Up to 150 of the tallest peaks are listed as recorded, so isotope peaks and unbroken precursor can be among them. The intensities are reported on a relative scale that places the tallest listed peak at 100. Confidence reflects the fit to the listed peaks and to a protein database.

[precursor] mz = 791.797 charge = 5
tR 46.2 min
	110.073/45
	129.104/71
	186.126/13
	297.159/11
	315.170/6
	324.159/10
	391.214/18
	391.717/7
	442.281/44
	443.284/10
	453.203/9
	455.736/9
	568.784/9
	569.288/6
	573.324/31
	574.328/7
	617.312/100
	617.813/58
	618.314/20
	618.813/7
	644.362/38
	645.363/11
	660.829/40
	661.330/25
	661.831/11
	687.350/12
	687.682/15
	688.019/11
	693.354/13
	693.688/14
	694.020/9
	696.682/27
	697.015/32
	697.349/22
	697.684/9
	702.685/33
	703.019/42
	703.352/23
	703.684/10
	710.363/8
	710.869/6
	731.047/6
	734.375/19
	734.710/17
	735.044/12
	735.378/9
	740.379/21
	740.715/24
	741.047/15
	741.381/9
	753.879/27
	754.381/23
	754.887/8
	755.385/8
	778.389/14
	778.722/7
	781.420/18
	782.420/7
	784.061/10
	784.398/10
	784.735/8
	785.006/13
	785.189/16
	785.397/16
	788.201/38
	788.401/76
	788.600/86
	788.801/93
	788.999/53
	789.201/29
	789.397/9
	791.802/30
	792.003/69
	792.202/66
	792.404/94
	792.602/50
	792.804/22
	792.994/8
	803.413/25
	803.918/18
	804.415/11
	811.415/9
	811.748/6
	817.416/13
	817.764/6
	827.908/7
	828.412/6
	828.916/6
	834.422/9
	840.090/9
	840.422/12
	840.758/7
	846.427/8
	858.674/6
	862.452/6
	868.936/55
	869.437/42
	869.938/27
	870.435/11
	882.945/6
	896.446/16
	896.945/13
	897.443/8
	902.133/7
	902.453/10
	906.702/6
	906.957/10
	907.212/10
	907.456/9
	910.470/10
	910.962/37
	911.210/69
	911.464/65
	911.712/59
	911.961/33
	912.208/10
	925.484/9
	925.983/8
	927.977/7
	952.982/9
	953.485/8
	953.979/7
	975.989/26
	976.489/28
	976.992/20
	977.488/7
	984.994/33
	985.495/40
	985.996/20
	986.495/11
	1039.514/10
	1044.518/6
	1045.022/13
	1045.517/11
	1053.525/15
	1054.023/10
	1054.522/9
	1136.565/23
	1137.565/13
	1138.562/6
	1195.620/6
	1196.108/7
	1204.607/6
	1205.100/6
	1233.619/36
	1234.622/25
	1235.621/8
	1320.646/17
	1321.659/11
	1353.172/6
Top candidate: EGKPINLSHREDLAYMNHIMVSVSPPEEHAMPIGR
Certainty: 0.99
Lower-ranked matches: none in contention
Modifications: none; Elemental formula: C171H272N50O52S3; Monoisotopic mass: 3953.9339 Da; Cleavages seen: 18 of 34; Neutral mass: 3953.949 Da
Labelled peaks:
ion	m/z
imm. H	110.07
internal GK	186.13
b3-H2O	297.16
b3	315.17
internal PPE	324.16
y7^2	391.21
y7^2 isotope	391.72
y4	442.28
y4 isotope	443.28
internal PPEE	453.20
y8^2	455.74
y10^2	568.78
y10^2 isotope	569.29
y5	573.32
y5 isotope	574.33
y11^2	617.31
y11^2 isotope	617.81
y11^2 2nd isotope	618.31
y11^2 3rd isotope	618.81
y6	644.36
y6 isotope	645.36
y12^2	660.83
y12^2 isotope	661.33
y12^2 2nd isotope	661.83
b18^3	702.69
b18^3 isotope	703.02
b18^3 2nd isotope	703.35
b18^3 3rd isotope	703.68
y13^2	710.36
y13^2 isotope	710.87
b19^3	740.38
b19^3 isotope	740.72
b19^3 2nd isotope	741.05
b19^3 3rd isotope	741.38
y14^2	753.88
y14^2 isotope	754.38
y14^2 2nd isotope	754.89
y14^2 3rd isotope	755.39
y7	781.42
y7 isotope	782.42
b20^3	784.06
b20^3 isotope	784.40
b20^3 2nd isotope	784.74
parent-H2O^5	788.20
parent-NH3^5	788.40
parent-NH3^5 isotope	788.60
parent-NH3^5 2nd isotope	788.80
parent-NH3^5 3rd isotope	789.00
parent^5	791.80
parent^5 isotope	792.00
parent^5 2nd isotope	792.20
parent^5 3rd isotope	792.40
y15^2	803.41
y15^2 isotope	803.92
y15^2 2nd isotope	804.42
b15^2	862.45
y16^2	868.94
y16^2 isotope	869.44
y16^2 2nd isotope	869.94
y16^2 3rd isotope	870.44
y8	910.47
y17^2	925.48
y17^2 isotope	925.98
b16^2	927.98
b17-H2O^2	975.99
b17-H2O^2 isotope	976.49
b17-H2O^2 2nd isotope	976.99
b17-H2O^2 3rd isotope	977.49
b17^2	984.99
b17^2 isotope	985.50
b17^2 2nd isotope	986.00
b17^2 3rd isotope	986.50
y9	1039.51
b18-H2O^2	1044.52
b18-H2O^2 isotope	1045.02
b18-H2O^2 2nd isotope	1045.52
b18^2	1053.53
b18^2 isotope	1054.02
b18^2 2nd isotope	1054.52
y10	1136.57
y10 isotope	1137.57
y10 2nd isotope	1138.56
y11	1233.62
y11 isotope	1234.62
y11 2nd isotope	1235.62
y12	1320.65
y12 isotope	1321.66
b24-NH3^2	1353.17

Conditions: The material is from Homo sapiens. Cleaved with trypsin. Fragmentation was carried out by HCD.